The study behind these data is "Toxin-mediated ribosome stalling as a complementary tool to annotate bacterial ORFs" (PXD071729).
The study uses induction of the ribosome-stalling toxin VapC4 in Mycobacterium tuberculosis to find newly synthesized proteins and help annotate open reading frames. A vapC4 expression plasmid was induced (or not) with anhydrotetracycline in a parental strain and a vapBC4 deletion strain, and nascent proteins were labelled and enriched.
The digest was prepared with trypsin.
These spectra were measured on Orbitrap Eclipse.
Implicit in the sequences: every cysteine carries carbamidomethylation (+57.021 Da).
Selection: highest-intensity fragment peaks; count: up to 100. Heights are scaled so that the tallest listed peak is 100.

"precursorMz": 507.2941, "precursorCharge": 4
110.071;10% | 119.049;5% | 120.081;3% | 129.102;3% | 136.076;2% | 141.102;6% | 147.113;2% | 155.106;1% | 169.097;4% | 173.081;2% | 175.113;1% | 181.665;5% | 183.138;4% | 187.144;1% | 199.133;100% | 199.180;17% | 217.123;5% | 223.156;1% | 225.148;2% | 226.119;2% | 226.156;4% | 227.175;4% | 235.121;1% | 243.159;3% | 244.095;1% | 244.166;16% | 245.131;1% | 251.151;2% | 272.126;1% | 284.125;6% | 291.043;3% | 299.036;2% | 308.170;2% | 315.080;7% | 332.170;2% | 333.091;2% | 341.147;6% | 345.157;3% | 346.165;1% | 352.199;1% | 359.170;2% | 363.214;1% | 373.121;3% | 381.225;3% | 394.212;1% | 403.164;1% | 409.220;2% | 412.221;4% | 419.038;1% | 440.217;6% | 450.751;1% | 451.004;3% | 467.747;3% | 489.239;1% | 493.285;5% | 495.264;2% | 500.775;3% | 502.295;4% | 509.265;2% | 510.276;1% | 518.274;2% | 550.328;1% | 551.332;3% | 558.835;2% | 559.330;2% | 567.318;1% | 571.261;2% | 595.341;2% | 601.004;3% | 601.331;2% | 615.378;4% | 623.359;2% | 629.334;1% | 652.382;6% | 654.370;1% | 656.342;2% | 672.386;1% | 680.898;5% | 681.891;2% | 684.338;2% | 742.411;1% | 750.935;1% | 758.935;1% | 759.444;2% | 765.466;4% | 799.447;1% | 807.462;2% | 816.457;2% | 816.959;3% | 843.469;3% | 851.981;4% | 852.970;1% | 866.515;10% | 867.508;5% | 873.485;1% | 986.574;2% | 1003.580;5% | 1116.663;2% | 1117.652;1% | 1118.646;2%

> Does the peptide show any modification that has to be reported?
No, none.

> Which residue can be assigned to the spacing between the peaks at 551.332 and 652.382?
A residue mass of 101.048, that of threonine (T), matches the observed gap of 101.050.

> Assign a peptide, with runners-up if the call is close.
LLPADGVMLLHTITGLHPK [secure, 99%]

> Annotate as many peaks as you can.
* 199.180 = a2
* 244.166 = y2
* 110.071 = immonium H
* 866.515 = y8
* 652.382 = y6
* 440.217 = int PADGV
* 341.147 = int PADG
* 284.125 = int PAD
* 680.898 = y12++
* 493.285 = y9-H2O++
* 1003.580 = y9
* 502.295 = y9++
* 227.175 = b2
* 765.466 = y7
* 615.378 = y11++
* 226.156 = y2-H2O
* 851.981 = y16++
* 381.225 = y3
* 551.332 = y5
* 129.102 = y1-H2O
* 451.004 = y17++++ isotope
* 843.469 = y16-NH3++
* 816.959 = y15++ isotope
* 558.835 = y10++
* 571.261 = int PADGVM
* 147.113 = y1
* 409.220 = int TGLH
* 1116.663 = y10
* 816.457 = y15++
* 807.462 = y15-H2O++
* 450.751 = y17++++
* 352.199 = int LHT
* 363.214 = y3-H2O
* 758.935 = y14++
* 567.318 = b6
* 272.126 = int DGV
* 244.095 = int ADG
* 672.386 = y12-NH3++
* 550.328 = y10-NH3++